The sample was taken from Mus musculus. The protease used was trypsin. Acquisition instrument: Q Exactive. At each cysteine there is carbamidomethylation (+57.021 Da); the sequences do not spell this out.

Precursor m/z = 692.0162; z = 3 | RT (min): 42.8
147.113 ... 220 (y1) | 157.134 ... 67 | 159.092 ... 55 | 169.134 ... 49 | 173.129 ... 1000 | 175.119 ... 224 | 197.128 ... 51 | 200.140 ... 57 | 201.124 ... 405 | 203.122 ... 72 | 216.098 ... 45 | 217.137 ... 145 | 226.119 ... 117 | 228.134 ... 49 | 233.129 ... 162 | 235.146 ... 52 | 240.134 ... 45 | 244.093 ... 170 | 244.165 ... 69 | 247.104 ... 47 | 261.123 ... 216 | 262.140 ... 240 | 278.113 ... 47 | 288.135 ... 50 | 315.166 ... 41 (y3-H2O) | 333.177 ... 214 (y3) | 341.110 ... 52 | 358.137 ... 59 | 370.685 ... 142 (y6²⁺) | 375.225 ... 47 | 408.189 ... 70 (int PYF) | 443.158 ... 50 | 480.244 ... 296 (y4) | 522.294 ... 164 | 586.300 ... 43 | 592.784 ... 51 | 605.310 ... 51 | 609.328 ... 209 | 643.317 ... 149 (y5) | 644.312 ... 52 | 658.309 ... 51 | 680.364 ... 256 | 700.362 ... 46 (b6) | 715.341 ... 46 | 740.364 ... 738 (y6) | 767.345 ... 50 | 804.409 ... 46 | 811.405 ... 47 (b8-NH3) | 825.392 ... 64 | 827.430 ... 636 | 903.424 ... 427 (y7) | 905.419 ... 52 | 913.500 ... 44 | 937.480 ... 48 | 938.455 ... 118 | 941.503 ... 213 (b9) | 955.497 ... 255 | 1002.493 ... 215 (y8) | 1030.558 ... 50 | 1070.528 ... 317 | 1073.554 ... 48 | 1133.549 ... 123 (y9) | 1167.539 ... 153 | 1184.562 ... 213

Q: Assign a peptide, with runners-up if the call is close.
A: IKQDSQGALMVYPYFGEK - very strong

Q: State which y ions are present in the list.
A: y1, y3, y4, y5, y6, y7, y8 and y9.

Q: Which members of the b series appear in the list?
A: b6 and b9.